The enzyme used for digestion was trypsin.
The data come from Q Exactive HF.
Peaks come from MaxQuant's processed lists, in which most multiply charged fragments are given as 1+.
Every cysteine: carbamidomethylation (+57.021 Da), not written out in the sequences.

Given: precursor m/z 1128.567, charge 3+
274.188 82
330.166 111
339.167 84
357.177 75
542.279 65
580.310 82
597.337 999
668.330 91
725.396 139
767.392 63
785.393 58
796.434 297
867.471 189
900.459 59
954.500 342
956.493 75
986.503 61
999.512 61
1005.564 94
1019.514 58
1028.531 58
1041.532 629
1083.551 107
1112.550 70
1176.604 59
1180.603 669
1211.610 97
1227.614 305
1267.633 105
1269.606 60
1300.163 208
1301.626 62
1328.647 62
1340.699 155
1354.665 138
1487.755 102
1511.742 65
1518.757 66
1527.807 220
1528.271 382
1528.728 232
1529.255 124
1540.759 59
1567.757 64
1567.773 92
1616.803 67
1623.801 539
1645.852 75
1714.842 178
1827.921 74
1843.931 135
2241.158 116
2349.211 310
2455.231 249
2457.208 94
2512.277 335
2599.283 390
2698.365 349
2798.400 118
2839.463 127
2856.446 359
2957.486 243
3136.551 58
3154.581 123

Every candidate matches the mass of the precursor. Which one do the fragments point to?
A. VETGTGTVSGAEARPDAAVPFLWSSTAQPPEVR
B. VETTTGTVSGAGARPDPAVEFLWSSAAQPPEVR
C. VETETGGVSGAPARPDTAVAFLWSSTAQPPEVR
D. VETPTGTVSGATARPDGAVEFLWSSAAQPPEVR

Answer: D

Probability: 0.99
Peak annotations: [(274.188, "y2"), (597.337, "y5"), (725.396, "y6"), (796.434, "y7"), (867.471, "y8"), (954.500, "y9"), (1041.532, "y10"), (1227.614, "y11"), (1340.699, "y12"), (1487.755, "y13"), (1616.803, "y14"), (1843.931, "y17"), (2455.231, "y23"), (2512.277, "y24"), (2599.283, "y25"), (1300.163, "y25 2+"), (2698.365, "y26"), (2856.446, "y28"), (2957.486, "y29"), (330.166, "b3"), (785.393, "b8"), (1540.759, "b16"), (580.310, "y5-NH3"), (1019.514, "y19-H2O 2+"), (1518.757, "y30-H2O 2+"), (668.330, "b7-H2O"), (767.392, "b8-H2O"), (357.177, "int. TPTG")]